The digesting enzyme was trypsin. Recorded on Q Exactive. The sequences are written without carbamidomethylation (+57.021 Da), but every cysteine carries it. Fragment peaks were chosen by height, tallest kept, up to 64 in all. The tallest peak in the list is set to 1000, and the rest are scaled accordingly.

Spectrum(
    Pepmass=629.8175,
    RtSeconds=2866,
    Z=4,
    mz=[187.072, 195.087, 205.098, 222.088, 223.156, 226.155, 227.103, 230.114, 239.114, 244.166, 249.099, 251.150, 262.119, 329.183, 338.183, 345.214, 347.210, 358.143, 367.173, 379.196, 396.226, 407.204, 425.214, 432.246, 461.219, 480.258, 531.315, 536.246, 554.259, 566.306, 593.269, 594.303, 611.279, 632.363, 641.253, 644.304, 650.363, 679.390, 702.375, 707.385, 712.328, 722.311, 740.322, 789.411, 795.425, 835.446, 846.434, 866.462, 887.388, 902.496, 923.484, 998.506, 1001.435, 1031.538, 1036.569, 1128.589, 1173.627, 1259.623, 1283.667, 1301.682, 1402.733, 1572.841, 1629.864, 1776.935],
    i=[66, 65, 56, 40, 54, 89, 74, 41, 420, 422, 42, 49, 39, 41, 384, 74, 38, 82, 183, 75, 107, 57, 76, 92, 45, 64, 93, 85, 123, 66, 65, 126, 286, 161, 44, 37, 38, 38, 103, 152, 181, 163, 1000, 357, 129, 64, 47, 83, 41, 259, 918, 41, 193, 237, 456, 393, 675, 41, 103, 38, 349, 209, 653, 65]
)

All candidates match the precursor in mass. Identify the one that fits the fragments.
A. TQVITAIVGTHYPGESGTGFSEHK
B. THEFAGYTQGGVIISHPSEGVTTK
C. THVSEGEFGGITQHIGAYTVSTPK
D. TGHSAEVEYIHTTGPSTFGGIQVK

THVSEGEFGGITQHIGAYTVSTPK, labeled C.

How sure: 99%
Labelled peaks: 244.166 y(2), 345.214 y(3), 432.246 y(4), 531.315 y(5), 632.363 y(6), 795.425 y(7), 866.462 y(8), 923.484 y(9), 1036.569 y(10), 1173.627 y(11), 1301.682 y(12), 1402.733 y(13), 1572.841 y(15), 1629.864 y(16), 1776.935 y(17), 239.114 b(2), 338.183 b(3), 425.214 b(4), 554.259 b(5), 611.279 b(6), 740.322 b(7), 887.388 b(8), 1001.435 b(10), 226.155 y(2)-H2O, 1283.667 y(12)-H2O, 407.204 b(4)-H2O, 536.246 b(5)-H2O, 593.269 b(6)-H2O, 722.311 b(7)-H2O, 712.328 a(7), 187.072 internal-EG, 205.098 internal-FG, 223.156 internal-HI-CO, 230.114 internal-TQ, 251.150 internal-HI, 262.119 internal-FGG, 329.183 internal-GGIT, 367.173 internal-TQH, 480.258 internal-ITQH
Probable second peptide in the scan: MPEISGEEVLR, 2+, precursor 630.32. Ions: 358.143 b(3), 702.375 y(6), 789.411 y(7), 902.496 y(8), 1031.538 y(9), 1128.589 y(10)